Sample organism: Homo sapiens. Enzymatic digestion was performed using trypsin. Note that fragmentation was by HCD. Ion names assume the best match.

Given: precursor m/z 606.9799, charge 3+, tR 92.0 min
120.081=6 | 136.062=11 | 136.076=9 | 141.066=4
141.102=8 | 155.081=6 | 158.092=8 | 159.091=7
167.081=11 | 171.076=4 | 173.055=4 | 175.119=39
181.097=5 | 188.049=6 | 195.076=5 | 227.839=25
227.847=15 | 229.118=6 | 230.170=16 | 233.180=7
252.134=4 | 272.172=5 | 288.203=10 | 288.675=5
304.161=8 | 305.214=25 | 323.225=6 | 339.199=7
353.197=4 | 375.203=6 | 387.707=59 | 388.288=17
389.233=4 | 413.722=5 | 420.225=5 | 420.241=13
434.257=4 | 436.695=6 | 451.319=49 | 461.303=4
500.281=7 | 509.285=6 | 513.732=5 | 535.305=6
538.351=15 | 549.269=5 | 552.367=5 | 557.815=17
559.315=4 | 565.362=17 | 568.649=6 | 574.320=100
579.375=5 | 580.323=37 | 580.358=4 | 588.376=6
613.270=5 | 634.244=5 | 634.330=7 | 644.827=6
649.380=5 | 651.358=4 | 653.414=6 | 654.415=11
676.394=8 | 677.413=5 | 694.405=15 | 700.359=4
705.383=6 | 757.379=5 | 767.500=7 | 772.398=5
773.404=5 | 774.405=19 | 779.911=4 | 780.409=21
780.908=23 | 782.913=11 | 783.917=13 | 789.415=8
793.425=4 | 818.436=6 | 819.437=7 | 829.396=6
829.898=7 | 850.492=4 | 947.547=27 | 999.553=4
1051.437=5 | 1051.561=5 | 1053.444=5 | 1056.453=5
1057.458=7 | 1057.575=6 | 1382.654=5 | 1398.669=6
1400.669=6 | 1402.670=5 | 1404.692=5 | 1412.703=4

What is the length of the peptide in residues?
The peptide has 10 residues.

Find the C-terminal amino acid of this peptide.
The residue is lysine (K).

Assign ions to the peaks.
574.320 [precursor-H3PO4^3] | 387.707 [b4-H3PO4^2] | 451.319 [y1] | 947.547 [y6] | 305.214 [cleaved tag] | 774.405 [b4-H3PO4] | 565.362 [y2] | 694.405 [y3] | 420.241 [b1] | 676.394 [y3-H2O] | 436.695 [b4^2] | 705.383 [b3] | 288.675 [b2^2] | 549.269 [y7-NH3^2] | 1382.654 [y9-NH3] | 513.732 [b6^2] | 353.197 [b3^2] | 850.492 [y5] | 651.358 [y9-H3PO4^2] | 559.315 [b2-NH3]

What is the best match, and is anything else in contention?
- [TMTpro]-DRES[Phospho]PGVENK[TMTpro]: 99%

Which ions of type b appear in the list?
b1, b2, b3, b4 and b6.

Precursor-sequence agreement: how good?
The theoretical value, m/z 606.9796, yields a relative error of +0.5 ppm.

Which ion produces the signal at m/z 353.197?
The identity of the m/z 353.197 peak is b3^2: the first 3 residues (DRE), charge 2+.